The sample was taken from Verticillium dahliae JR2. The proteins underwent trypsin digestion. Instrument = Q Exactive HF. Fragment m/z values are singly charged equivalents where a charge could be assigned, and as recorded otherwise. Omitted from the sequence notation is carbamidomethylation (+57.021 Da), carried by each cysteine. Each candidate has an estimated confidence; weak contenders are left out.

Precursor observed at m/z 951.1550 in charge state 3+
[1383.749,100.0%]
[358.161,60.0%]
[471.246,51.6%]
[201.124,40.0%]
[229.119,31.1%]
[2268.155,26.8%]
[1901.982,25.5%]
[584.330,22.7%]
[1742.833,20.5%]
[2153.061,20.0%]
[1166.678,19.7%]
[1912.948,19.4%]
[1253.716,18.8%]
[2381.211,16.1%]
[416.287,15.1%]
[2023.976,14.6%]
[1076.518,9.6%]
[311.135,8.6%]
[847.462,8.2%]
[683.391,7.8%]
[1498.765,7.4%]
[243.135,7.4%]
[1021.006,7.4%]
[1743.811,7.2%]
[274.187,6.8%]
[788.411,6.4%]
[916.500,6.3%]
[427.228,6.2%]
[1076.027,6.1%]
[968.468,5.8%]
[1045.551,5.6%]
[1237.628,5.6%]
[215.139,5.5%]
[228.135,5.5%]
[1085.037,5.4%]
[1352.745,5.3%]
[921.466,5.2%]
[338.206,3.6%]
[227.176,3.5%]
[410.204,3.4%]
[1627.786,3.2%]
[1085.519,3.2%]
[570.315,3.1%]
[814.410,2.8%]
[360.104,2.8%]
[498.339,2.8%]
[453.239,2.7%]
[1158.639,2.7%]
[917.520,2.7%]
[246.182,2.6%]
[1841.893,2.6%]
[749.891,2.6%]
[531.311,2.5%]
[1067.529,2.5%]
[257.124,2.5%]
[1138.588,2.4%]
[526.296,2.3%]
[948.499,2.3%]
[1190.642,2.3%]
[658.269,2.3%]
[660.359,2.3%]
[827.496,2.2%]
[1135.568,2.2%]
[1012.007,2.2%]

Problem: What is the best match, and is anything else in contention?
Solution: DIELLVQQAVDEDPQLEKQEDGLVK
How sure: 99%

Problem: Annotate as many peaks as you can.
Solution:
y12 1383.749
b3 358.161
b4 471.246
a2 201.124
b2 229.119
y20 2268.155
b5 584.330
y15 1742.833
y17 1912.948
y21 2381.211
y4 416.287
y18-NH3 2023.976
y19-NH3^2 1076.518
b6 683.391
y13 1498.765
internal-IE 243.135
y18^2 1021.006
y7 788.411
y8 916.500
internal-VQQA 427.228
y19-H2O^2 1076.027
y9 1045.551
internal-IE-CO 215.139
internal-VQ 228.135
y19^2 1085.037
y16^2 921.466
internal-LL 227.176
y14^2 814.410
internal-DED 360.104
b4-H2O 453.239
y10 1158.639
y2 246.182
y16 1841.893
y13^2 749.891
y5 531.311
internal-QQ 257.124
y6 660.359
y18-H2O^2 1012.007

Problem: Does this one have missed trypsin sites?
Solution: The count is 1, after K18.

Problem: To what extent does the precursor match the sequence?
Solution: The calculated value is m/z 951.1572, and the resulting error is -2.3 ppm.

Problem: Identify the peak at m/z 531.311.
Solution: At m/z 531.311: y5, corresponding to the last 5 residues (DGLVK), charge 1+.